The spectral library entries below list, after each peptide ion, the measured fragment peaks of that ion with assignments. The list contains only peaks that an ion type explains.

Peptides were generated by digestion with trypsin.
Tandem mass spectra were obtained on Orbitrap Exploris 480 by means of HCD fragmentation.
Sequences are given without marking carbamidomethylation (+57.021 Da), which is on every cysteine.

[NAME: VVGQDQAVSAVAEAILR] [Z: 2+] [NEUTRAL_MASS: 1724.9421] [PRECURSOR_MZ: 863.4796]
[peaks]
171.149 | 29% = a2+; 175.119 | 10% = y1+; 199.144 | 18% = b2+
299.172 | 11% = int(QAV); 301.114 | 9% = int(GQD); 429.175 | 9% = int(GQDQ)
472.323 | 13% = y4+; 499.252 | 9% = b5+; 672.403 | 29% = y6+
698.349 | 11% = b7+; 771.471 | 19% = y7+; 842.507 | 20% = y8+
929.541 | 100% = y9+; 1028.609 | 69% = y10+; 1099.645 | 49% = y11+
1227.709 | 21% = y12+; 1342.733 | 32% = y13+; 1527.815 | 23% = y15+
Estimated confidence: very strong, 99%